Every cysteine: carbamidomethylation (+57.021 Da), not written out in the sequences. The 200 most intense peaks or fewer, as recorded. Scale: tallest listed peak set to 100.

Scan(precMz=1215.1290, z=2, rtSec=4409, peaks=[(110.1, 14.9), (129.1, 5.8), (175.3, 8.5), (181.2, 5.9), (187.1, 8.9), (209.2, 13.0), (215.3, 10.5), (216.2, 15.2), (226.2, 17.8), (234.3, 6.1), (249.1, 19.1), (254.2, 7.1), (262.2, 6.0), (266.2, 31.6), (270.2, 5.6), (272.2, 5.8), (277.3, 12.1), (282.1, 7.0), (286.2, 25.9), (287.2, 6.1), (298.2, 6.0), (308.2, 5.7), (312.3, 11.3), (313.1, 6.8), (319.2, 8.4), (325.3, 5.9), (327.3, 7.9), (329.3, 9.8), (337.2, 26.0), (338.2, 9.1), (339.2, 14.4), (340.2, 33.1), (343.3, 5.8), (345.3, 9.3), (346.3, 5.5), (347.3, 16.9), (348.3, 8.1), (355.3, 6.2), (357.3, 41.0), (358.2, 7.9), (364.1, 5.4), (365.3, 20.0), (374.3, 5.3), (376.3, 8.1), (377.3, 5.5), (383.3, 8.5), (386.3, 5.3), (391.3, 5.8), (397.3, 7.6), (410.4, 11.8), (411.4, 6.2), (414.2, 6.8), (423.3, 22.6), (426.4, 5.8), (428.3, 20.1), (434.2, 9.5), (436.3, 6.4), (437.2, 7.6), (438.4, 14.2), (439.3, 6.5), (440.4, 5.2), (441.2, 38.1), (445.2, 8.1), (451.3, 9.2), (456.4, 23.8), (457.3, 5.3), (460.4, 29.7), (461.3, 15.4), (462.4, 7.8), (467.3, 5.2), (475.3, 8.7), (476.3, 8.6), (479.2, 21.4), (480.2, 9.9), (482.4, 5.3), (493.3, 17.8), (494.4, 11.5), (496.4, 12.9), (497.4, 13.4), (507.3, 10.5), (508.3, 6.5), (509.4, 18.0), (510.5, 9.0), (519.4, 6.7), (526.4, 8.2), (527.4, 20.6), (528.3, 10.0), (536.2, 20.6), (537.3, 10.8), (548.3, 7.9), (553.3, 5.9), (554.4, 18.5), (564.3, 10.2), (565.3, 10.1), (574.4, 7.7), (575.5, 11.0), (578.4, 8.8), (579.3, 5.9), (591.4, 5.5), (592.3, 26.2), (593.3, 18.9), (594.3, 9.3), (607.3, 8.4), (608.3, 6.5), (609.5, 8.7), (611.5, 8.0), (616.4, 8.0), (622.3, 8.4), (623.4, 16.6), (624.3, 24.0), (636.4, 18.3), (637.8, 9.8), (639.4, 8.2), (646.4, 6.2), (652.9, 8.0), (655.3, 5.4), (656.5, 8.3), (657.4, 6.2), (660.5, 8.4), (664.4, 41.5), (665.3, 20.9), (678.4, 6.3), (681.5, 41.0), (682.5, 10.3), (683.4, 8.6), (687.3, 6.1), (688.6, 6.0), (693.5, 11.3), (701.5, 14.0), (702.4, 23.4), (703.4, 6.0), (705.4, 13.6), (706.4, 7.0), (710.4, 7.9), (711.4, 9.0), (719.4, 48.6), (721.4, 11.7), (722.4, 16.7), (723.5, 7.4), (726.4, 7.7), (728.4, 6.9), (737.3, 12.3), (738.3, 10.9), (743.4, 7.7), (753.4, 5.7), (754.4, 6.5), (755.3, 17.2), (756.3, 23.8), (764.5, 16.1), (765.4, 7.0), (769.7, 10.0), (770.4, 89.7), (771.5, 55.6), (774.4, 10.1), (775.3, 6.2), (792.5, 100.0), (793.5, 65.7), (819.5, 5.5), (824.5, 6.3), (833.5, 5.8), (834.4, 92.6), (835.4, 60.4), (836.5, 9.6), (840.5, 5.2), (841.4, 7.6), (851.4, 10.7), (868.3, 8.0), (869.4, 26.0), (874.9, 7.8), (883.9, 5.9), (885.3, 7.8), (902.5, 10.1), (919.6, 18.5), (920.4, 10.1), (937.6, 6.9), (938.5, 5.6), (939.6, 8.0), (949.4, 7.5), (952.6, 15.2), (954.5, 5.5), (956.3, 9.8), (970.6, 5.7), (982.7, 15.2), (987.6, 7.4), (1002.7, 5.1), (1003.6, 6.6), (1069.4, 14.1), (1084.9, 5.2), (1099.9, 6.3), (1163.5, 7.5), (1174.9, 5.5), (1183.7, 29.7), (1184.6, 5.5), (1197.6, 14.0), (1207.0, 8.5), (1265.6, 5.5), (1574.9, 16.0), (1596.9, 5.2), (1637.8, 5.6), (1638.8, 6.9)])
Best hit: TLAAVAHQPLYTTLDPLQSM(+15.99)SR (prob. 0.99)
Chemical formula: C106H173N29O34S
Precursor error: +0.6 ppm
Explained intensity: 31%
Precursor neutral mass: 2428.243 Da
Order not shown by the fragments: T1-L2, P9-L10, Y11-L14, S19-M20, S21-R22
Marked peaks:
- H immonium, 110.1
- a(2), 187.1
- b(2), 215.3
- y(2), 262.2
- b(3), 286.2
- a(4), 329.3
- b(4)-H2O, 339.2
- b(4), 357.3
- b(4) 13C, 358.2
- y(3)-H2O, 391.3
- a(5), 428.3
- b(5), 456.4
- b(5) 13C, 457.3
- y(4)-NH3, 479.2
- y(4), 496.4
- b(6)-H2O, 509.4
- b(6), 527.4
- y(5)-NH3, 607.3
- y(5), 624.3
- a(7), 636.4
- b(7)-H2O, 646.4
- b(7), 664.4
- b(7) 13C, 665.3
- y(6)-H2O, 719.4
- y(6), 737.3
- a(8), 764.5
- b(8)-H2O, 774.4
- b(8)-H2O 13C, 775.3
- b(8), 792.5
- b(8) 13C, 793.5
- y(14)(2+), 819.5
- y(7), 834.4
- y(7) 13C, 835.4
- y(8), 949.4
- y(17)(2+), 987.6
- b(10), 1002.7
- y(14), 1637.8
- y(14) 13C, 1638.8

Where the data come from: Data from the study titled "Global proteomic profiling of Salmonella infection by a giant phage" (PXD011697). Sample source (organism): Salmonella phage SPN3US. Sample conditions: material: cells; medium: M9CA medium with glucose. The sample was digested using trypsin. Data were collected on Orbitrap Fusion Lumos. Low-resolution MS/MS; allow 0.5 m/z on fragment masses.